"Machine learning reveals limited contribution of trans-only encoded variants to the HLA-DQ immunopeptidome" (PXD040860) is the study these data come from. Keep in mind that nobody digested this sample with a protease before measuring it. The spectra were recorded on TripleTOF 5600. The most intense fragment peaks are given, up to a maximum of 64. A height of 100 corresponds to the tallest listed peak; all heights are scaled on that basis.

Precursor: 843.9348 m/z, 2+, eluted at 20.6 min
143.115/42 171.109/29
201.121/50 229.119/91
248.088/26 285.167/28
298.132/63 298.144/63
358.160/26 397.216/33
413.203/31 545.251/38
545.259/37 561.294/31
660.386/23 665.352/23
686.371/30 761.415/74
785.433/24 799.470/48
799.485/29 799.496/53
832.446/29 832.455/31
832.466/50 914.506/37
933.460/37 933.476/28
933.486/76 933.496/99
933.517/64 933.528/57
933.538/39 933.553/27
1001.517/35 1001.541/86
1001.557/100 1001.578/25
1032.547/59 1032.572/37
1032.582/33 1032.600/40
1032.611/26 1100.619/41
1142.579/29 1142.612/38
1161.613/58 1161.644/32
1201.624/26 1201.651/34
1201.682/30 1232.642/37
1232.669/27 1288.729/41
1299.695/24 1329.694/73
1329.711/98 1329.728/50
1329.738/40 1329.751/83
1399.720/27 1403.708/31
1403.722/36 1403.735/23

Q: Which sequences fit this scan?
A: VEEPAEVTATVLASRD
Estimated confidence: 99%

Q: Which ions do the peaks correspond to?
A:
201.12 a2+
229.12 b2+
298.14 internal-EPA
358.16 b3+
561.29 y5+
665.35 y13++
761.42 y7+
832.46 y8+
933.50 y9+
1032.57 y10+
1161.61 y11+
1232.64 y12+
1329.69 y13+

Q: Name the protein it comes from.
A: Intercellular adhesion molecule 3 (ICAM3, P32942), residues 167 to 182.

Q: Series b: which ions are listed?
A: b2 and b3.